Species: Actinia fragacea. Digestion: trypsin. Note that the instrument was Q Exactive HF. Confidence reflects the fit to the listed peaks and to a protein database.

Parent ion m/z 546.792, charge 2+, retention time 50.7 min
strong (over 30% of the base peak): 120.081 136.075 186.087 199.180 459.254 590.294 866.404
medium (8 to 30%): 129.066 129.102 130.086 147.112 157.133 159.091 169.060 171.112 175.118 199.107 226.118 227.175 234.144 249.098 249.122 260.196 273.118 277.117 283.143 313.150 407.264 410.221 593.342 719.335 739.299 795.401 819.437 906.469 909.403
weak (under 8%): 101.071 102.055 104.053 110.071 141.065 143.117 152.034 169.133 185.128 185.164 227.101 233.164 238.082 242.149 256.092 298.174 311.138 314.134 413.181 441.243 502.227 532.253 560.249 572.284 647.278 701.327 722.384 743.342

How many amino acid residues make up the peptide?
Its length is 9 residues.

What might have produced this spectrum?
LIFEMPQSK
Conf.: confident

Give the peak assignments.
imm. Q 101.071, imm. E 102.055, imm. M 104.053, imm. F 120.081, y1-H2O 129.102, y1-NH3 130.086, y1 147.112, a2 199.180, int(PQ) 226.118, b2 227.175, y2 234.144, int(FE-CO) 249.122, int(FE) 277.117, int(PQS) 313.150, y4-H2O 441.243, y4 459.254, y5-H2O 572.284, y5 590.294, y6-H2O 701.327, y6 719.335, y7 866.404

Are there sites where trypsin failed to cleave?
No missed sites.

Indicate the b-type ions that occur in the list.
b2.

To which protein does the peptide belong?
Ras GTPase-activating-like protein IQGAP1 isoform X1 (LOC116297454, A0A6P8IA18, Actinia tenebrosa), residues 1002 to 1010.

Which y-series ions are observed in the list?
y1, y2, y4, y5, y6 and y7.